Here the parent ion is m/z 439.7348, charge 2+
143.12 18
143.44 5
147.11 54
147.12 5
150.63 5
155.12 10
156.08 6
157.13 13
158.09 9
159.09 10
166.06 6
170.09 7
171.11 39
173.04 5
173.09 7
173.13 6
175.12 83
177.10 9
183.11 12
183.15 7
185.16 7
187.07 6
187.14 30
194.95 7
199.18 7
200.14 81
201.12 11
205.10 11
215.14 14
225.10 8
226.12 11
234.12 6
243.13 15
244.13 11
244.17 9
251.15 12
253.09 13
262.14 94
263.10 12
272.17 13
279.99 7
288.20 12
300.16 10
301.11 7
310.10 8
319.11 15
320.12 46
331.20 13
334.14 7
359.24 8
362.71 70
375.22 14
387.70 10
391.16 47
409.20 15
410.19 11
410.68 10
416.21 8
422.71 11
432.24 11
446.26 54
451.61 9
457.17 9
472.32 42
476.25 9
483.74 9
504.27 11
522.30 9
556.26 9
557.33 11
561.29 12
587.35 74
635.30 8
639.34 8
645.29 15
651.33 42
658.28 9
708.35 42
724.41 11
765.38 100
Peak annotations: a2 at 143.12, y1 at 147.11, b2 at 171.11, y2-H2O at 244.13, y2 at 262.14, int(DAI) at 300.16, int(GFD) at 320.12, int(FDA) at 334.14, y3 at 375.22, int(GFDA) at 391.16, y4 at 446.26, y5 at 561.29, y6 at 708.35, y7 at 765.38
Candidate: LGFDAIDK (prob. 99%)
Mods: none
Chemical formula: C40H63N9O13
Precursor mass error: +0.6 ppm
Explained intensity: 36%
Backbone bonds with an ion: 7 of 7
Protein match: Splicing factor, arginine/serine-rich 14 (Predicted) (Sugp2, A6KA71)
Protein positions: 304-311
Organism: Rattus norvegicus
Precursor neutral mass: 877.455 Da
Order not fixed by the main ion series: none

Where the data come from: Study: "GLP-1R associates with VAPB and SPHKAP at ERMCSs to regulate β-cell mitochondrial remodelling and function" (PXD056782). Sample origin: Rattus norvegicus. Sample details: material: beta cell line (insulinoma cells); extract: anti-FLAG co-immunoprecipitate, on-bead tryptic digest. The sample was digested using trypsin. These are HCD spectra acquired on Q Exactive.